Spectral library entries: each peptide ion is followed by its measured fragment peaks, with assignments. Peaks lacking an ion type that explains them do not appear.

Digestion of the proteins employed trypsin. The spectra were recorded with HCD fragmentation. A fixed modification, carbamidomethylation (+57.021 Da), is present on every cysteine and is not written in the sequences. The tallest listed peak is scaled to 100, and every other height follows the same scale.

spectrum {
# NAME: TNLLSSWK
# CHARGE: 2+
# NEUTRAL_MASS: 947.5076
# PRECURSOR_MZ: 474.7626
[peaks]
picco 129.103: 70 "y1-18"
picco 130.087: 45 "y1-17"
picco 147.113: 78 "y1"
picco 159.092: 24 "imm W"
picco 188.104: 9 "a2"
picco 198.088: 8 "b2-18"
picco 199.072: 17 "b2-17"
picco 216.098: 100 "b2"
picco 311.174: 5 "b3-18"
picco 316.165: 8 "y2-17"
picco 329.184: 17 "b3"
picco 333.192: 29 "y2"
picco 420.223: 16 "y3"
picco 490.230: 5 "y4-17"
picco 507.257: 81 "y4"
picco 512.267: 5 "b5-17"
picco 620.341: 48 "y5"
picco 733.425: 50 "y6"
picco 847.467: 11 "y7"
}
Assignment confidence: 99%

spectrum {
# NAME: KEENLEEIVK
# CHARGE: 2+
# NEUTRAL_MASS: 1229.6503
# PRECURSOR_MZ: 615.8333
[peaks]
picco 129.103: 100 "y1-18"
picco 130.087: 29 "y1-17"
picco 147.113: 58 "y1"
picco 200.140: 12 "int. NL-28"
picco 228.136: 10 "int. NL"
picco 240.135: 15 "b2-18"
picco 244.095: 7 "int. EN"
picco 246.181: 26 "y2"
picco 258.146: 8 "b2"
picco 357.176: 18 "int. ENL"
picco 359.265: 8 "y3"
picco 597.298: 6 "b5-17"
picco 607.319: 22 "p-17(2+)"
picco 743.360: 8 "b6"
picco 844.470: 18 "y7"
picco 854.393: 7 "b7-18"
picco 855.385: 8 "b7-17"
picco 872.414: 34 "b7"
picco 957.486: 7 "a8"
picco 973.522: 30 "y8"
picco 985.483: 29 "b8"
picco 1084.562: 21 "b9"
picco 1085.552: 7 "y9-17"
picco 1102.564: 27 "y9"
}
Assignment confidence: 99%

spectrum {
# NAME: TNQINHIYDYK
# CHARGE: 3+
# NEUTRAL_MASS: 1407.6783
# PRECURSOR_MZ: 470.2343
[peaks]
picco 147.113: 100 "y1"
picco 188.105: 8 "a2"
picco 198.088: 7 "b2-18"
picco 199.072: 10 "b2-17"
picco 216.099: 15 "b2"
picco 310.177: 78 "y2"
picco 425.203: 8 "y3"
picco 439.232: 8 "b4-18"
picco 476.732: 5 "y7(2+)"
picco 529.242: 9 "int. HIYD"
picco 533.276: 5 "y8(2+)"
picco 588.270: 16 "y4"
picco 588.793: 17 "y9-17(2+)"
picco 701.353: 8 "y5"
picco 952.452: 9 "y7"
}
Assignment confidence: 99%